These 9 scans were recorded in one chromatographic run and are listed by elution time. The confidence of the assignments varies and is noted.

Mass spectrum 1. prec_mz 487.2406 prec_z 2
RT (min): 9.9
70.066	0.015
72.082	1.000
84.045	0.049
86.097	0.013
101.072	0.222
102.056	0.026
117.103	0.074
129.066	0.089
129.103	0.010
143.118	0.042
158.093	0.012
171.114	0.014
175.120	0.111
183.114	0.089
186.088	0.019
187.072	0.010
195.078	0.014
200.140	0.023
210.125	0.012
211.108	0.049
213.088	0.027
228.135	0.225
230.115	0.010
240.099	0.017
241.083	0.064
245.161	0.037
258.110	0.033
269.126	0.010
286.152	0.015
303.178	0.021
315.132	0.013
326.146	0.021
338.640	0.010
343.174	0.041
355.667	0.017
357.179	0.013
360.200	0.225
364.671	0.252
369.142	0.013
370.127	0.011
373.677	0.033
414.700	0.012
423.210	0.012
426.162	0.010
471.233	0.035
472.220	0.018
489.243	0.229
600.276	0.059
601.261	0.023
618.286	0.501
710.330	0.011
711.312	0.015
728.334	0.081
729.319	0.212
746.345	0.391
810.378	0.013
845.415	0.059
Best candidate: GAVQEEGQR, probability 99%
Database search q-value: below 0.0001 | Protein: HMG box domain-containing protein (FUG_LOCUS541891, A0A2H3HND9) | Taxon: Gibberella zeae
Interpreted peaks:
72.082	immonium V
84.045	immonium E-H2O
101.072	a2
102.056	immonium E
129.066	b2
143.118	AV-CO internal
158.093	y1-NH3
171.114	AV internal
175.120	y1
186.088	GQ internal
187.072	EG internal
200.140	a3
210.125	b3-H2O
228.135	b3
230.115	QE-CO internal
240.099	QE-H2O internal
258.110	QE internal
286.152	y2-NH3
303.178	y2
315.132	EGQ internal
343.174	y3-NH3
357.179	VQE internal
360.200	y3
364.671	y6-H2O++
373.677	y6++
414.700	y7-NH3++
423.210	y7++
471.233	y4-H2O
472.220	y4-NH3
489.243	y4
600.276	y5-H2O
601.261	y5-NH3
618.286	y5
728.334	y6-H2O
729.319	y6-NH3
746.345	y6
845.415	y7

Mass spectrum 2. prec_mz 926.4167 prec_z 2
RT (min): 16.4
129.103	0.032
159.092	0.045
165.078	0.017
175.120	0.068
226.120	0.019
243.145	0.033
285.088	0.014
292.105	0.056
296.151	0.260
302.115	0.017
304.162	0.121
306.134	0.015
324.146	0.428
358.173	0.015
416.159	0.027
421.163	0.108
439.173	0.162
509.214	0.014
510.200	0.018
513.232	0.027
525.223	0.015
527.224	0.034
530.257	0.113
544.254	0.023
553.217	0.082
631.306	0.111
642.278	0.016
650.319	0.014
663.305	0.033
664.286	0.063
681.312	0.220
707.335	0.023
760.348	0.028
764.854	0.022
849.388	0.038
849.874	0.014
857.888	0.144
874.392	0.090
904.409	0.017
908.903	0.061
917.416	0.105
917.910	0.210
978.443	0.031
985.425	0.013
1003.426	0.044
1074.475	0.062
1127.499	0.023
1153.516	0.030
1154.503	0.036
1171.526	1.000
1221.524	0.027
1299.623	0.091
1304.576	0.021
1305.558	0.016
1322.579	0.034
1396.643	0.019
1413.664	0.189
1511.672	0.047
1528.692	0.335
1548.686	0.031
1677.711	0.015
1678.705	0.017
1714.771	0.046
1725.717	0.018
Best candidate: HWDNKPAENETPEER, probability 99%
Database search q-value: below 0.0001 | Protein: Sterol 24-C-methyltransferase ERG6A (FG02783.1, I1RGC4) | Taxon: Gibberella zeae
Interpreted peaks:
159.092	immonium W
175.120	y1
243.145	NK internal
296.151	a2
302.115	WD internal
304.162	y2
306.134	b2-H2O
324.146	b2
358.173	DNK internal
416.159	WDN internal
421.163	b3-H2O
439.173	b3
513.232	y4-NH3
525.223	a4
530.257	y4
544.254	WDNK internal
553.217	b4
631.306	y5
642.278	PAENET internal
650.319	y11++
663.305	b5-H2O
664.286	b5-NH3
681.312	b5
707.335	y12++
760.348	y6
764.854	y13++
857.888	y14++
874.392	y7
917.416	parent-H2O++
917.910	parent-NH3++
978.443	b8
985.425	y8-H2O
1003.426	y8
1074.475	y9
1153.516	y10-H2O
1154.503	y10-NH3
1171.526	y10
1221.524	b10
1299.623	y11
1304.576	b11-H2O
1305.558	b11-NH3
1322.579	b11
1396.643	y12-NH3
1413.664	y12
1511.672	y13-NH3
1528.692	y13
1548.686	b13
1677.711	b14
1678.705	b14 M+1
1714.771	y14

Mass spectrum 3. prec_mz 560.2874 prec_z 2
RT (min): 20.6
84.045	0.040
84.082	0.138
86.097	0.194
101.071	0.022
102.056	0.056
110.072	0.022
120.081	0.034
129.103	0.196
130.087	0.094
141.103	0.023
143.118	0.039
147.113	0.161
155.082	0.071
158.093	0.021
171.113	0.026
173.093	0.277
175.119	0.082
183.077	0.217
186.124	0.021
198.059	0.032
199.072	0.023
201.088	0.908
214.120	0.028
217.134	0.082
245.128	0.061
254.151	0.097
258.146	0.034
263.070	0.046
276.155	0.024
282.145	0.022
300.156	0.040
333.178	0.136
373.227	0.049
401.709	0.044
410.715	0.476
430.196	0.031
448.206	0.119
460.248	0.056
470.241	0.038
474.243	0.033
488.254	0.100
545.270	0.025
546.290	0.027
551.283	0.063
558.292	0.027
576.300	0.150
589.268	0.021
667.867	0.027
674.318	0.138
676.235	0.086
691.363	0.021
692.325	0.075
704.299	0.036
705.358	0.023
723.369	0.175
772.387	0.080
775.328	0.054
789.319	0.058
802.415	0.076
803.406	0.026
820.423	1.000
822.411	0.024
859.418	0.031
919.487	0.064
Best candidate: EAVPFKDGEK, probability 99%
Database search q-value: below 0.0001 | Protein: Thioesterase domain-containing protein (FUG_LOCUS511814, A0A4E9EJC0) | Taxon: Gibberella zeae
Interpreted peaks:
84.045	immonium E-H2O
84.082	immonium K-NH3
102.056	a1
120.081	immonium F
129.103	y1-H2O
130.087	y1-NH3
143.118	AV-CO internal
147.113	y1
171.113	AV internal
173.093	a2
183.077	b2-H2O
201.088	b2
217.134	PF-CO internal
245.128	PF internal
258.146	y2-H2O
276.155	y2
282.145	b3-H2O
300.156	b3
333.178	y3
373.227	PFK internal
401.709	y7-H2O++
410.715	y7++
430.196	y4-H2O
448.206	y4
460.248	y8++
488.254	PFKD internal
545.270	PFKDG internal
551.283	parent-H2O++
558.292	y5-H2O
576.300	y5
674.318	PFKDGE internal
705.358	y6-H2O
723.369	y6
802.415	y7-H2O
820.423	y7
919.487	y8
Probably mixed in: EDRC(+57.02)DIIANDQGNR/3 at m/z 559.25, with y1 175.119, y4 474.243, y5 589.268, b5 676.235, b6 789.319

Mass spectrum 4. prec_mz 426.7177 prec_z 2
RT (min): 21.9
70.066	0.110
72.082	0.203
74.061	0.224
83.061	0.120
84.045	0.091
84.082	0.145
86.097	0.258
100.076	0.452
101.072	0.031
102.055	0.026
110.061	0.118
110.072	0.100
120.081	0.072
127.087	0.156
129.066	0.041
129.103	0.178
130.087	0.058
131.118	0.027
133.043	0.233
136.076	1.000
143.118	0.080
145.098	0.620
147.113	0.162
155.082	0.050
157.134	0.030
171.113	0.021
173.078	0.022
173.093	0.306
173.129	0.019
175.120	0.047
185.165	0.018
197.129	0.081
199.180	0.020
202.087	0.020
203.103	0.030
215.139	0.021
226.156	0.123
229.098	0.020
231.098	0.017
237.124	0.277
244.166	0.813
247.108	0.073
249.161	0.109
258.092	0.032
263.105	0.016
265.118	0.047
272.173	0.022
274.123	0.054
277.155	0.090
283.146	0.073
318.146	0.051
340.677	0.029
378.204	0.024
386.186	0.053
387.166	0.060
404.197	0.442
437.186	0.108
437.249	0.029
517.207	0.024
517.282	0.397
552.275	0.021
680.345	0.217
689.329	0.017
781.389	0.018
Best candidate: ATYLC(+57.02)PK, probability 99%
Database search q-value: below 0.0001 | Protein: Uncharacterized protein (FUG_LOCUS562294, A0A4U9F5E6) | Taxon: Gibberella zeae
Interpreted peaks:
70.066	immonium P
74.061	immonium T
84.082	immonium K-NH3
86.097	immonium L/I
129.103	y1-H2O
130.087	y1-NH3
133.043	immonium C(cam)
136.076	immonium Y
145.098	a2
147.113	y1
155.082	b2-H2O
173.093	b2
226.156	y2-H2O
237.124	TY-CO internal
244.166	y2
247.108	TY-H2O internal
249.161	YL-CO internal
258.092	C(+57.02)P internal
265.118	TY internal
274.123	LC(+57.02) internal
277.155	YL internal
318.146	b3-H2O
340.677	y5++
378.204	TYL internal
386.186	y3-H2O
387.166	y3-NH3
404.197	y3
437.186	YLC(+57.02) internal
517.282	y4
680.345	y5
781.389	y6

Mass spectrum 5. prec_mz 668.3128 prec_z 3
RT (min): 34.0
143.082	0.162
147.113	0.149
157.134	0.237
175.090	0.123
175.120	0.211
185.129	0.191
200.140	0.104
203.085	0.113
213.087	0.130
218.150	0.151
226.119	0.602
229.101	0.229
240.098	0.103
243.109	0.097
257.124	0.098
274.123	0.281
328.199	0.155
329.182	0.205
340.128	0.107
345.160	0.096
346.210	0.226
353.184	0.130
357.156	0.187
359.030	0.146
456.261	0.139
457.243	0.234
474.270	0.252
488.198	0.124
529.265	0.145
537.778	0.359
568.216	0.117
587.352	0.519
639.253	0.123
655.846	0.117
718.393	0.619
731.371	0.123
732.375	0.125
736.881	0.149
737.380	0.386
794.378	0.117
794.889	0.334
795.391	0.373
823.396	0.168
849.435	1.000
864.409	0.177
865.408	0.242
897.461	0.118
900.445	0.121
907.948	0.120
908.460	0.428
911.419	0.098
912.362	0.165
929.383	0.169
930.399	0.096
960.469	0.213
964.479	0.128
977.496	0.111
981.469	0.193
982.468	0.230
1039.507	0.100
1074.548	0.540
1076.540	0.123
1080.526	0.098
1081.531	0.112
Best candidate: AAMANNQNNPQMMLQQAK, probability 99%
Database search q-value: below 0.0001 | Protein: Uncharacterized protein (FUG_LOCUS477481, A0A4U9EL60) | Taxon: Gibberella zeae
Interpreted peaks:
143.082	b2
147.113	y1
175.090	AM-CO internal
200.140	y2-H2O
203.085	AM internal
218.150	y2
226.119	PQ internal
243.109	NQ internal
257.124	QQ internal
274.123	b3
328.199	y3-H2O
329.182	y3-NH3
345.160	b4
346.210	y3
357.156	NNQ internal
456.261	y4-H2O
457.243	y4-NH3
474.270	y4
488.198	PQMM internal
529.265	y9-NH3++
537.778	y9++
587.352	y5
718.393	y6
849.435	y7
865.408	y15++
912.362	b9-NH3
929.383	b9
960.469	y8-NH3
977.496	y8
1074.548	y9

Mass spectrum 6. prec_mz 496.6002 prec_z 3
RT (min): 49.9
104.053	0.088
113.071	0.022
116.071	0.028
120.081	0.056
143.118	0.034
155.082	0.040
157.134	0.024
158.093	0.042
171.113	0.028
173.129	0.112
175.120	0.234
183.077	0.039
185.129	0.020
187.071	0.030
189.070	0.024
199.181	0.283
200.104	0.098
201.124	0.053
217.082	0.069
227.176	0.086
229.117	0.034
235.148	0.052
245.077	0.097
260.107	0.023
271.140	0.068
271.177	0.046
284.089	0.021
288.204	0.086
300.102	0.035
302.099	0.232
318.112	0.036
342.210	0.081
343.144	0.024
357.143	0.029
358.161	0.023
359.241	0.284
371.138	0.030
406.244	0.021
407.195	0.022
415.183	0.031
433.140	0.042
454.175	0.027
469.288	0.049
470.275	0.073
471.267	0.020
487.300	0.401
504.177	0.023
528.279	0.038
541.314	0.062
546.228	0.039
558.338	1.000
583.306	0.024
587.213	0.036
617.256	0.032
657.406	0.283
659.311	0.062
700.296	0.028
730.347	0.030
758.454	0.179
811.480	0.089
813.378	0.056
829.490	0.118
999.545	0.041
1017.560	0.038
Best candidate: LLDEGMATVAQAIR, probability 99%
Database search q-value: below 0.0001
Interpreted peaks:
104.053	immonium M
143.118	VA-CO internal
157.134	AI-CO internal
158.093	y1-NH3
171.113	VA internal
173.129	TV-CO internal
175.120	y1
185.129	AI internal
187.071	EG internal
189.070	GM internal
199.181	a2
200.104	AQ internal
201.124	TV internal
217.082	DE-CO internal
227.176	b2
229.117	LD internal
245.077	DE internal
260.107	GMA internal
271.140	AQA internal
271.177	y2-NH3
284.089	DEG-H2O internal
288.204	y2
300.102	EGM-H2O internal
302.099	DEG internal
318.112	EGM internal
358.161	LDE internal
359.241	y3
406.244	y8-H2O++
415.183	LDEG internal
433.140	DEGM internal
469.288	y4-H2O
470.275	y4-NH3
487.300	y4
541.314	y5-NH3
558.338	y5
657.406	y6
659.311	b6
730.347	b7
758.454	y7
811.480	y8-H2O
813.378	b8-H2O
829.490	y8
999.545	y10-H2O
1017.560	y10

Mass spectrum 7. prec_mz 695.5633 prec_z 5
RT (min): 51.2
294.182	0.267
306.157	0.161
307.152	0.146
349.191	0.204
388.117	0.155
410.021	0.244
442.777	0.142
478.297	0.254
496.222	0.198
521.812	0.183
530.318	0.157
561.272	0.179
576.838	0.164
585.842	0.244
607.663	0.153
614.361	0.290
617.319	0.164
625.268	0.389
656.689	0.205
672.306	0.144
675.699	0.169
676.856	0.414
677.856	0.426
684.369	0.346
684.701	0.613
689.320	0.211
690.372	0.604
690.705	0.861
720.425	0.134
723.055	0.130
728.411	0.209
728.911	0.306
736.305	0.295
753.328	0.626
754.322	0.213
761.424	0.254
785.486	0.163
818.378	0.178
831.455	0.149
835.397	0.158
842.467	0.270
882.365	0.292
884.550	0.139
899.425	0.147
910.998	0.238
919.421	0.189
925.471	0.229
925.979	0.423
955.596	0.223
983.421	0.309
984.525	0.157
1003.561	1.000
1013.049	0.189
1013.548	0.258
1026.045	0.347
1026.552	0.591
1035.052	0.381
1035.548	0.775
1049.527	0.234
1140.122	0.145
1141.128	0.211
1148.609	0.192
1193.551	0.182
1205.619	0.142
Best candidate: LVPAHIRPVLASQGLDIDHFTPLTEQEM(+15.99)MAK, probability 65%; else LVPAHIRPVLASQGLDIDHFTPLTEQEMM(+15.99)AK, probability 25%
Too few site-determining ions to place the modification firmly.
Protein: Protein kinase domain-containing protein (FUG_LOCUS122030, A0A2H3HJG0) | Taxon: Gibberella zeae
Interpreted peaks under the best match:
349.191	y3
442.777	b8++
496.222	y4
561.272	y5-CH4SO
625.268	y5
720.425	b14++
736.305	y6-NH3
753.328	y6
882.365	y7
884.550	b8
919.421	y8-CH4SO
983.421	y8
1141.128	b21++
1193.551	y10

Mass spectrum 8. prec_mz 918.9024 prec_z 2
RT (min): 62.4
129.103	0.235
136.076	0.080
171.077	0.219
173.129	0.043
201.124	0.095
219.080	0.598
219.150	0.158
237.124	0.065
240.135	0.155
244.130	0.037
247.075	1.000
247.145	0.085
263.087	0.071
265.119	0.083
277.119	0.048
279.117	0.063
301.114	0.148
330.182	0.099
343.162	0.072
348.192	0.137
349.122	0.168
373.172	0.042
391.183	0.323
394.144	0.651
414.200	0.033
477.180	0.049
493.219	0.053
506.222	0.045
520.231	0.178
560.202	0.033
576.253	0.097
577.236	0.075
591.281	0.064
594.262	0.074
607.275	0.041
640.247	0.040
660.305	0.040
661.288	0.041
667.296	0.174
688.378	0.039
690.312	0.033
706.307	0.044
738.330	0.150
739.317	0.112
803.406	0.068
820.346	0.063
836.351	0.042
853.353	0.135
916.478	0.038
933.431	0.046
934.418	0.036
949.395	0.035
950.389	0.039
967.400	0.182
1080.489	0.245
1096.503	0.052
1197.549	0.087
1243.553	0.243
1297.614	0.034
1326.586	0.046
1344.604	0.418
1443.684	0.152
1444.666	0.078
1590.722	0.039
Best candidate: DMFVTYLNDAFEKDE, probability 99%
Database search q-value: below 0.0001 | Protein: Uncharacterized protein (FUG_LOCUS407377, A0A4U9EZ64) | Taxon: Gibberella zeae
Interpreted peaks:
136.076	immonium Y
173.129	VT-CO internal
201.124	VT internal
219.080	a2
219.150	FV-CO internal
237.124	TY-CO internal
244.130	KD internal
247.075	b2
247.145	FV internal
263.087	y2
265.119	TY internal
277.119	FE internal
279.117	MF internal
301.114	NDA internal
330.182	FVT-H2O internal
343.162	LND internal
348.192	FVT internal
373.172	y3-H2O
391.183	y3
394.144	b3
414.200	LNDA internal
493.219	b4
506.222	YLND internal
520.231	y4
576.253	b5-H2O
594.262	b5
667.296	y5
738.330	y6
739.317	b6-H2O
853.353	y7
949.395	y8-H2O
950.389	y8-NH3
967.400	y8
1080.489	y9
1243.553	y10
1326.586	y11-H2O
1344.604	y11
1443.684	y12
1590.722	y13

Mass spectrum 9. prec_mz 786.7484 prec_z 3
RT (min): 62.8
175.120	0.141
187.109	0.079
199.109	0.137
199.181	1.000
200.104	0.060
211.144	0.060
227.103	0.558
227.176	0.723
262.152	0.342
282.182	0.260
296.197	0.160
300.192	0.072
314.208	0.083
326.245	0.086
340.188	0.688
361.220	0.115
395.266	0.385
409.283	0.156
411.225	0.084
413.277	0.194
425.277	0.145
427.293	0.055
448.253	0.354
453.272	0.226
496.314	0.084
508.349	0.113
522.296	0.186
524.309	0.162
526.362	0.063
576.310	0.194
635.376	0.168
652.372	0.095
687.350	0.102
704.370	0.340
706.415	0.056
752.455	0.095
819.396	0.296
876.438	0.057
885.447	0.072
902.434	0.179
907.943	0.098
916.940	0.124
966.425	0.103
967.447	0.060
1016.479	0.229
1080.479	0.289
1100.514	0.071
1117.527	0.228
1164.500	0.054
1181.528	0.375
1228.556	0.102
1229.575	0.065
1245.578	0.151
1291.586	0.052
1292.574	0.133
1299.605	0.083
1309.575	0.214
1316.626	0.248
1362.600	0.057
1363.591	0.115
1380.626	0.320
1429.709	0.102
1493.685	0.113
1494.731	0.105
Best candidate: LIVSLPELLAQTNM(+15.99)DQQSVSR, probability 99%
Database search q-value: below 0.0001 | Protein: Chromatin modification-related protein EAF3 (FUG_LOCUS356003, A0A2H3G477) | Taxon: Gibberella zeae
Interpreted peaks:
175.120	y1
187.109	VS internal
199.109	PE-CO internal
199.181	a2
200.104	AQ internal
211.144	LP internal
227.103	PE internal
227.176	b2
262.152	y2
282.182	IVS-H2O internal
300.192	IVS internal
326.245	b3
340.188	LPE internal
361.220	y3
395.266	b4-H2O
413.277	b4
448.253	y4
453.272	LPEL internal
508.349	b5-H2O
524.309	PELLA internal
526.362	b5
576.310	y5
652.372	PELLAQ internal
687.350	y6-NH3
704.370	y6
752.455	b7
819.396	y7
902.434	y8-CH4SO
907.943	y16-H2O++
916.940	y16++
966.425	y8
1016.479	y9-CH4SO
1080.479	y9
1117.527	y10-CH4SO
1164.500	y10-NH3
1181.528	y10
1245.578	y11-CH4SO
1291.586	y11-H2O
1309.575	y11
1316.626	y12-CH4SO
1362.600	y12-H2O
1363.591	y12-NH3
1380.626	y12
1429.709	y13-CH4SO

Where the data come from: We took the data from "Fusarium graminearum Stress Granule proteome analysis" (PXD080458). Species: Fusarium graminearum. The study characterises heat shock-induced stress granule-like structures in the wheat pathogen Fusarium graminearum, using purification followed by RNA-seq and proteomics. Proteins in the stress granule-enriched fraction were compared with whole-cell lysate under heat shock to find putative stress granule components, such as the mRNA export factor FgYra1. Sample details: extract: stress granule-enriched fraction. Protease: trypsin. Spectrometer: Q Exactive.